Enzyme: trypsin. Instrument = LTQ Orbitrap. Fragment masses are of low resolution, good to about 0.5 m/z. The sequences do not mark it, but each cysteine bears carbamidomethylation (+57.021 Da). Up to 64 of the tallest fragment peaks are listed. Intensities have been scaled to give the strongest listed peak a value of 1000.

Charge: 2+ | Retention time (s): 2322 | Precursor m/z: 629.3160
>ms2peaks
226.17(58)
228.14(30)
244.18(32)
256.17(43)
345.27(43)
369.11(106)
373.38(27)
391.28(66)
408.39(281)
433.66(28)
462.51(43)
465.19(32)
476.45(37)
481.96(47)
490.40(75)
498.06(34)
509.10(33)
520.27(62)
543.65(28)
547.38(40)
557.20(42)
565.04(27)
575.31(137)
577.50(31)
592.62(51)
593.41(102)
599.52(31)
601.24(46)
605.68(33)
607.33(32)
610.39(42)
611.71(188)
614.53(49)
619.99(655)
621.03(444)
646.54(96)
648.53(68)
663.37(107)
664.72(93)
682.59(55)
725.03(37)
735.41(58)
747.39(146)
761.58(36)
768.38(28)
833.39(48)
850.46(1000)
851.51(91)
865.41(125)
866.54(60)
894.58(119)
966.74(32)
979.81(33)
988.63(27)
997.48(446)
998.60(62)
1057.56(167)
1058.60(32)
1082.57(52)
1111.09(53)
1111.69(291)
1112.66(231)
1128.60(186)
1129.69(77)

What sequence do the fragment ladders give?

The uncharged mass of the precursor at m/z 629.3160 (2+) is 1256.617 Da.

y series, C-terminal residue first, counted from water plus a proton (19.018):
y ion 408.39: +389.37 = a gap that this step does not resolve
y ion 610.39: +202.00 = a gap, perhaps A + M, or D + S, or T + T
y ion 768.38: +157.99 = a gap, perhaps A + S, or G + T
y ion 988.63: +220.25 = a gap, perhaps G + Y
Final y -> MH+: 268.99 = a gap, perhaps L/I + R

b ions in order from the N-terminus, measured from a proton (1.007):
b ion 490.40: +489.39 = a gap that this step does not resolve
b ion 577.50: +87.10 = S
b ion 648.53: +71.03 = A
b ion 735.41: +86.88 = S
b ion 850.46: +115.05 = D
b ion 997.48: +147.02 = F
b ion 1111.69: +114.21 = N
Last b -> MH+ - H2O (whole peptide): 127.92 = K/Q

That gives <268.99><220.25>SASDFN(K/Q); these steps do not settle the rest.

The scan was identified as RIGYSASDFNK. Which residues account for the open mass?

RI weighs 269.185, for the gap of 268.99.
GY weighs 220.085, for the gap of 220.25.
Its calculated mass is 1256.615 Da, and the precursor gives 1256.617.

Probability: 0.99
Peaks accounted for:
y2-NH3: 244.18
y3-NH3: 391.28
y3: 408.39
a4: 462.51
b4: 490.40
b5: 577.50
y5-NH3: 593.41
y5: 610.39
precursor-H2O++: 619.99
b6: 648.53
y6-H2O: 663.37
b7: 735.41
y7: 768.38
b8: 850.46
b8 iso1: 851.51
y9: 988.63
b9: 997.48
b9 iso1: 998.60
b10: 1111.69
b10 iso1: 1112.66